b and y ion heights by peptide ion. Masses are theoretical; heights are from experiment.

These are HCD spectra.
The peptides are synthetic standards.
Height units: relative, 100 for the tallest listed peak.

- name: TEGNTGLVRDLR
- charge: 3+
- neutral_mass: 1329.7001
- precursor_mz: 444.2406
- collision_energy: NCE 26
> 175.119 3 (y1)
> 231.098 14 (b2)
> 280.169 1 (y4^2+)
> 288.119 1 (b3)
> 288.203 23 (y2)
> 329.703 1 (y5^2+)
> 386.245 1 (y6^2+)
> 403.230 1 (y3)
> 414.756 4 (y7^2+)
> 464.746 1 (b9^2+)
> 465.280 4 (y8^2+)
> 522.301 5 (y9^2+)
> 550.812 100 (y10^2+)
> 615.333 22 (y11^2+)

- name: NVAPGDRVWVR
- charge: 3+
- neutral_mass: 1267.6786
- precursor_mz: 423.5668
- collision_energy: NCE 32
> 175.119 79 (y1)
> 214.119 11 (b2)
> 358.222 11 (y5^2+)
> 444.246 10 (y7^2+)
> 460.267 9 (y3)
> 492.772 69 (y8^2+)
> 528.291 100 (y9^2+)
> 559.335 6 (y4)
> 577.825 7 (y10^2+)

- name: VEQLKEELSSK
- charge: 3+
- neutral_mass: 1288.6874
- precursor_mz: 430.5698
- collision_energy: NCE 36
> 147.113 72 (y1)
> 229.118 41 (b2)
> 234.145 89 (y2)
> 321.177 100 (y3)
> 357.177 12 (b3)
> 410.724 24 (y7^2+)
> 434.261 45 (y4)
> 467.266 4 (y8^2+)
> 470.261 6 (b4)
> 563.304 44 (y5)
> 595.817 4 (y10^2+)
> 598.356 35 (b5)
> 692.346 94 (y6)
> 820.441 74 (y7)
> 933.525 38 (y8)

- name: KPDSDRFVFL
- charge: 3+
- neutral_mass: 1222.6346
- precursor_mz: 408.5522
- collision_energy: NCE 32
> 132.102 100 (y1)
> 226.155 15 (b2)
> 279.170 14 (y2)
> 341.182 7 (b3)
> 350.175 66 (b6^2+)
> 423.709 67 (b7^2+)
> 473.243 68 (b8^2+)
> 543.241 5 (b5)
> 546.777 15 (b9^2+)
> 846.410 11 (b7)
> 945.479 16 (b8)

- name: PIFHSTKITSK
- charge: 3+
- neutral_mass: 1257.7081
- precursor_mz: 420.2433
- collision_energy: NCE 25
> 147.113 8 (y1)
> 211.144 16 (b2)
> 224.642 1 (y4^2+)
> 234.145 13 (y2)
> 248.139 7 (b4^2+)
> 288.689 2 (y5^2+)
> 291.655 6 (b5^2+)
> 335.193 9 (y3)
> 339.213 2 (y6^2+)
> 342.179 1 (b6^2+)
> 358.213 3 (b3)
> 382.729 10 (y7^2+)
> 406.227 6 (b7^2+)
> 448.277 10 (y4)
> 451.259 30 (y8^2+)
> 462.769 3 (b8^2+)
> 495.271 6 (b4)
> 513.293 3 (b9^2+)
> 524.793 100 (y9^2+)
> 556.809 5 (b10^2+)
> 576.372 8 (y5)
> 581.335 60 (y10^2+)
> 677.419 8 (y6)
> 683.351 1 (b6)
> 764.451 19 (y7)
> 811.446 2 (b7)
> 901.510 3 (y8)
> 924.530 1 (b8)

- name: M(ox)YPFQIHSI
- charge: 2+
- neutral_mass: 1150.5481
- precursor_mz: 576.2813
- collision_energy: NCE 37
> 110.071 63 (imm(H))
> 132.102 13 (y1)
> 219.134 15 (y2)
> 311.106 13 (b2)
> 356.193 100 (y3)
> 421.232 10 (y7^2+)
> 469.277 17 (y4)
> 597.336 10 (y5)
> 744.404 19 (y6)
> 796.370 6 (b6)
> 841.457 36 (y7)

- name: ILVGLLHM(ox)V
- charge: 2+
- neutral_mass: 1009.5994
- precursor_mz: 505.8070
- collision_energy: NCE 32
> 118.086 13 (y1)
> 227.175 99 (b2)
> 265.122 10 (y2)
> 314.678 1 (y5^2+)
> 326.244 2 (b3)
> 383.265 4 (b4)
> 392.723 5 (y7^2+)
> 402.181 56 (y3)
> 515.265 21 (y4)
> 628.349 8 (y5)
> 685.370 78 (y6)
> 784.439 100 (y7)
> 897.523 20 (y8)

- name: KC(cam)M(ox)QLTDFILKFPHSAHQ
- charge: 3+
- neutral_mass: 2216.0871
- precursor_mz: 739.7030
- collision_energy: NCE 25
> 147.076 100 (y1)
> 284.135 13 (y2)
> 412.196 6 (y7^2+)
> 442.204 5 (y4)
> 476.243 6 (y8^2+)
> 579.263 6 (y5)
> 662.862 7 (y11^2+)
> 676.316 32 (y6)
> 771.396 27 (b12^2+)
> 823.385 20 (y7)
> 888.452 9 (b14^2+)
> 893.386 11 (b7)
> 951.480 20 (y8)
> 967.487 9 (b16^2+)
> 1045.003 13 (y17^2+)
> 1153.538 9 (b9)
> 1266.622 10 (b10)

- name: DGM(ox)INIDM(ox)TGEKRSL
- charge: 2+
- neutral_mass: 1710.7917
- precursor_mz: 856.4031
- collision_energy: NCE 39
> 132.102 1 (y1)
> 173.056 14 (b2)
> 219.134 1 (y2)
> 320.091 100 (b3)
> 375.235 14 (y3)
> 395.725 1 (y7^2+)
> 433.175 5 (b4)
> 469.242 2 (y8^2+)
> 503.330 34 (y4)
> 526.756 2 (y9^2+)
> 547.218 4 (b5)
> 632.373 3 (y5)
> 640.319 2 (y11^2+)
> 660.302 2 (b6)
> 689.394 22 (y6)
> 770.379 3 (y13^2+)
> 790.442 19 (y7)
> 937.477 8 (y8)
> 1052.504 9 (y9)
> 1165.588 2 (y10)
> 1279.631 3 (y11)

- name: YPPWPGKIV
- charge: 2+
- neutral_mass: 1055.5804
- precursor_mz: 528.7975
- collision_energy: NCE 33
> 118.086 6 (y1)
> 231.170 9 (y2)
> 261.123 28 (b2)
> 350.213 1 (y6^2+)
> 358.176 5 (b3)
> 359.265 4 (y3)
> 398.739 9 (y7^2+)
> 416.287 2 (y4)
> 447.266 52 (y8^2+)
> 470.258 2 (b8^2+)
> 513.340 100 (y5)
> 544.255 9 (b4)
> 641.308 1 (b5)
> 698.330 2 (b6)
> 699.419 13 (y6)
> 796.472 47 (y7)
> 826.425 5 (b7)
> 893.524 8 (y8)
> 939.509 1 (b8)

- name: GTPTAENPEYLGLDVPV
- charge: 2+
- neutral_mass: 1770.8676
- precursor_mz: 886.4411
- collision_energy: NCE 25
> 215.139 100 (y2)
> 314.207 2 (y3)
> 357.177 1 (b4)
> 428.214 1 (b5)
> 542.318 1 (y5)
> 557.257 4 (b6)
> 599.340 1 (y6)
> 671.299 3 (b7)
> 712.424 1 (y7)
> 897.395 2 (b9)
> 1060.458 3 (b10)
> 1101.583 2 (y10)
> 1173.542 6 (b11)
> 1215.626 1 (y11)
> 1230.564 2 (b12)
> 1343.648 2 (b13)
> 1344.668 1 (y12)
> 1458.675 10 (b14)
> 1557.743 20 (b15)

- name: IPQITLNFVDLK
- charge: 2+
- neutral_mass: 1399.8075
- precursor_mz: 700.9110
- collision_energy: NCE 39
> 147.113 61 (y1)
> 211.144 25 (b2)
> 260.197 100 (y2)
> 339.203 85 (b3)
> 375.224 55 (y3)
> 452.287 9 (b4)
> 474.292 33 (y4)
> 553.334 14 (b5)
> 621.361 29 (y5)
> 644.369 8 (y11^2+)
> 666.419 3 (b6)
> 735.404 43 (y6)
> 780.461 9 (b7)
> 848.488 23 (y7)
> 927.530 3 (b8)
> 949.535 63 (y8)
> 1062.619 48 (y9)
> 1141.625 1 (b10)
> 1190.678 11 (y10)
> 1287.731 3 (y11)

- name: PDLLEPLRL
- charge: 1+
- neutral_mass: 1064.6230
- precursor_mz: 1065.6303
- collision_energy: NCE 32
> 213.087 3 (b2)
> 326.171 11 (b3)
> 439.255 4 (b4)
> 498.340 38 (y4)
> 568.298 6 (b5)
> 627.382 2 (y5)
> 740.466 10 (y6)
> 853.551 100 (y7)
> 934.536 9 (b8)
> 968.578 3 (y8)

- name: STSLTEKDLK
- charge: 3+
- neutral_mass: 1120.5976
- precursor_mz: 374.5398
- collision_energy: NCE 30
> 147.113 63 (y1)
> 189.087 36 (b2)
> 260.197 100 (y2)
> 367.208 15 (y6^2+)
> 375.224 25 (y3)
> 423.750 11 (y7^2+)
> 467.266 16 (y8^2+)
> 503.319 21 (y4)
> 517.790 4 (y9^2+)
> 632.361 25 (y5)
> 733.409 90 (y6)
> 846.493 13 (y7)
> 933.525 3 (y8)